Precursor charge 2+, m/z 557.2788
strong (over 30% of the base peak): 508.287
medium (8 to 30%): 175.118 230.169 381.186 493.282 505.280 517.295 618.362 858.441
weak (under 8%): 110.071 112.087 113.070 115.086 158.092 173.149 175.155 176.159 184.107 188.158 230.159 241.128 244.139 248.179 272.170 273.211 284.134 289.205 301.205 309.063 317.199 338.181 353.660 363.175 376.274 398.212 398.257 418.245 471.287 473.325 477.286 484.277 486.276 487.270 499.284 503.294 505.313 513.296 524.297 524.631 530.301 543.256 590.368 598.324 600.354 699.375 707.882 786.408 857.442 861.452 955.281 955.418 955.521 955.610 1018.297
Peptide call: [TMT6plex]-STSIPGS[Phospho]R 0.99
Formula: C40[13C]4H78N12[15N]O18P
Precursor error: +0.0 ppm
Share of listed intensity explained: 56%
Bonds covered: 5 of 7
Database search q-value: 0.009
Neutral mass: 1112.543 Da
Order not fixed by the main ion series: P5-S7
Explained peaks: 112.087 is R-NH3 immonium, 158.092 is y1-NH3, 175.118 is y1, 230.169 is intact tag, 244.139 is y2-H3PO4, 289.205 is a1, 317.199 is b1, 398.212 is y4-H3PO4, 418.245 is b2, 477.286 is a3, 487.270 is b3-H2O, 505.280 is b3, 508.287 is parent-H3PO4^2, 590.368 is a4, 598.324 is y6-H3PO4, 600.354 is b4-H2O, 618.362 is b4, 699.375 is y7-H3PO4

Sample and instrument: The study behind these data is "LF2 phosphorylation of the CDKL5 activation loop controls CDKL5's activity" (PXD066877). Organism(s): Chlamydomonas reinhardtii. Experimental condition: method: TMT 6-plex, Q Exactive Plus. The proteins had been digested by trypsin. MS/MS fragmentation: HCD.